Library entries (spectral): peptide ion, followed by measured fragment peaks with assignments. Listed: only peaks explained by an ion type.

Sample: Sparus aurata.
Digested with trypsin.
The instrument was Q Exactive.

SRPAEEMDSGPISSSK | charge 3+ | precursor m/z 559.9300
127.086 : 5% (internal GP-CO)
129.102 : 15% (y1-H2O)
130.086 : 6% (y1-NH3)
147.112 : 11% (y1)
155.081 : 9% (internal GP)
169.096 : 7% (internal PA)
175.071 : 6% (internal SS)
227.113 : 29% (b2-NH3)
234.144 : 10% (y2)
244.139 : 20% (b2)
247.074 : 9% (internal MD)
298.138 : 6% (internal PAE)
309.675 : 27% (y6++)
321.176 : 14% (y3)
335.660 : 7% (b6++)
408.207 : 47% (y4)
412.229 : 13% (b4)
427.180 : 5% (internal PAEE)
513.276 : 9% (a5)
521.291 : 13% (y5)
541.271 : 38% (b5)
618.343 : 40% (y6)
642.318 : 25% (a6)
670.312 : 100% (b6)
675.364 : 32% (y7)
762.396 : 35% (y8)
773.357 : 6% (a7)
801.353 : 15% (b7)
859.412 : 11% (y9-H2O)
877.423 : 36% (y9)
916.379 : 19% (b8)
1008.463 : 5% (y10)
1060.431 : 8% (b10)
Match confidence: confident

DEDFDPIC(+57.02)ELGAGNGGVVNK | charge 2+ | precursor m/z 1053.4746
147.112 : 16% (y1)
183.148 : 35% (internal PI-CO)
211.143 : 15% (internal PI)
217.080 : 29% (a2)
235.106 : 17% (internal DF-CO)
245.075 : 56% (b2)
261.154 : 54% (y2)
263.101 : 21% (internal DF)
290.079 : 11% (internal C(+57.02)E)
326.169 : 12% (internal DPI)
342.090 : 15% (b3-H2O)
360.101 : 86% (b3)
360.221 : 32% (y3)
371.172 : 20% (internal PIC(+57.02))
378.127 : 23% (internal DFD)
403.162 : 12% (internal IC(+57.02)E)
500.214 : 28% (internal PIC(+57.02)E)
573.332 : 25% (y6)
604.184 : 18% (b5-H2O)
613.298 : 13% (internal PIC(+57.02)EL)
622.195 : 19% (b5)
687.372 : 11% (y7)
742.874 : 22% (y15++)
744.394 : 46% (y8)
815.432 : 22% (y9)
832.328 : 13% (b7)
872.452 : 100% (y10)
985.535 : 37% (y11)
1114.581 : 25% (y12)
1257.586 : 12% (y13-NH3)
1274.608 : 64% (y13)
1484.744 : 68% (y15)
Match confidence: confident

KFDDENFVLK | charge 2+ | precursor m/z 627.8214
101.107 : 7% (a1)
102.055 : 9% (imm E)
120.080 : 34% (imm F)
129.102 : 100% (y1-H2O)
130.086 : 19% (y1-NH3)
147.112 : 33% (y1)
260.196 : 19% (y2)
619.310 : 6% (parent-NH3++)
749.305 : 7% (b6)
896.373 : 11% (b7)
979.470 : 13% (y8)
995.442 : 6% (b8)
1126.536 : 13% (y9)
Match confidence: confident

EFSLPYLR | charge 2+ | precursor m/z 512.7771
84.045 : 9% (imm E-H2O)
86.097 : 100% (imm L/I)
102.055 : 10% (a1)
120.080 : 36% (imm F)
136.075 : 9% (imm Y)
173.128 : 11% (internal SL-CO)
175.118 : 14% (y1)
201.122 : 5% (internal SL)
233.127 : 4% (internal PY-CO)
249.122 : 26% (a2)
259.106 : 8% (b2-H2O)
261.122 : 5% (internal PY)
274.662 : 12% (y4++)
277.117 : 4% (b2)
288.201 : 5% (y2)
346.138 : 10% (b3-H2O)
451.265 : 6% (y3)
531.290 : 5% (y4-NH3)
548.316 : 70% (y4)
661.401 : 5% (y5)
748.431 : 20% (y6)
Match confidence: confident